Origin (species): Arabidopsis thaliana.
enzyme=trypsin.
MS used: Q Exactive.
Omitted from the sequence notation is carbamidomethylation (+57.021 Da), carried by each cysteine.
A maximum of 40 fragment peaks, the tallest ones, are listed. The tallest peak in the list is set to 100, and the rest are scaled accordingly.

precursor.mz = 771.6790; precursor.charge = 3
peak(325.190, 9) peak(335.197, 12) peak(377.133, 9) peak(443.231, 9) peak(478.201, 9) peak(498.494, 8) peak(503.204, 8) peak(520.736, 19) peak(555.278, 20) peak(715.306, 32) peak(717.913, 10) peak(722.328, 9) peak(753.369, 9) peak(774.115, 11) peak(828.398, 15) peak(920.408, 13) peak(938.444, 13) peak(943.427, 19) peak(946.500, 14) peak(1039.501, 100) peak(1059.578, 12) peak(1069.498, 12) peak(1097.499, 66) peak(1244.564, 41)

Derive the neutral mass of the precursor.
2312.015 Da, from (m/z − 1.00728) × 3.

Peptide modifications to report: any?
No modification to report.

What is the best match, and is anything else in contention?
FGGDTPYSIMFGPDICGYSTK - 99%

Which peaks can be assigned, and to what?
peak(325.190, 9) [unassigned] peak(335.197, 12) [y3] peak(377.133, 9) [unassigned] peak(443.231, 9) [unassigned] peak(478.201, 9) [b5] peak(498.494, 8) [unassigned] peak(503.204, 8) [unassigned] peak(520.736, 19) [y9^2] peak(555.278, 20) [y5] peak(715.306, 32) [y6] peak(717.913, 10) [unassigned] peak(722.328, 9) [unassigned] peak(753.369, 9) [unassigned] peak(774.115, 11) [unassigned] peak(828.398, 15) [y7] peak(920.408, 13) [b9-H2O] peak(938.444, 13) [b9] peak(943.427, 19) [y8] peak(946.500, 14) [unassigned] peak(1039.501, 100) [unassigned] peak(1059.578, 12) [unassigned] peak(1069.498, 12) [unassigned] peak(1097.499, 66) [y10] peak(1244.564, 41) [y11]

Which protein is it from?
Calreticulin-1 (CRT1, O04151), residues 125 to 145 (not unique: other genes encoding it, 10).

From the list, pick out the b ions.
b5 and b9.